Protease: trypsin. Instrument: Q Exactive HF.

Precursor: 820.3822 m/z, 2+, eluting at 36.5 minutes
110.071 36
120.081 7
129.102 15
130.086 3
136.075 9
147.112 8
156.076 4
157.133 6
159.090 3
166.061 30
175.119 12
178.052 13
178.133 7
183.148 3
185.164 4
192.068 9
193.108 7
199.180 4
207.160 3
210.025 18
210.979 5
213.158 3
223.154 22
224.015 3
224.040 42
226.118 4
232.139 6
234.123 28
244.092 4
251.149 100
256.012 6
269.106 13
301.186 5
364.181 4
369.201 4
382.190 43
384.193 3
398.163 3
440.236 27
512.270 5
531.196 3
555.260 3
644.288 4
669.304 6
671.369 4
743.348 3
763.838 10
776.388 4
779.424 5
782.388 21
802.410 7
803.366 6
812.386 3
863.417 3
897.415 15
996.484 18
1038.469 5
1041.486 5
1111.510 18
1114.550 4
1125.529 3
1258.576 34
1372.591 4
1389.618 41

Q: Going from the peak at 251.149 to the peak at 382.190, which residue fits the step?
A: The distance between the peaks is 131.041, which fits the residue mass of methionine (M), 131.040.

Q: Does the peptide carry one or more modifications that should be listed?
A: No, nothing to report.

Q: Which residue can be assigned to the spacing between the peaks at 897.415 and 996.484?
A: The gap comes to 99.069. The residue that fits is valine (V), residue mass 99.068.

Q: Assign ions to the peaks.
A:
175.12 → y1
232.14 → y2
369.20 → y3
440.24 → y4
555.26 → y5
669.30 → y6
782.39 → y7
897.42 → y8
996.48 → y9
1111.51 → y10
1258.58 → y11
1389.62 → y12
763.84 → y13++
251.15 → b2
382.19 → b3
644.29 → b5
743.35 → b6
1372.59 → y12-NH3
364.18 → b3-H2O
223.15 → a2
269.11 → int. HM
531.20 → int. HMFD
110.07 → imm H
120.08 → imm F

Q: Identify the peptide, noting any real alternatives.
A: LHMFDVDINDAHGR (prob. 0.99)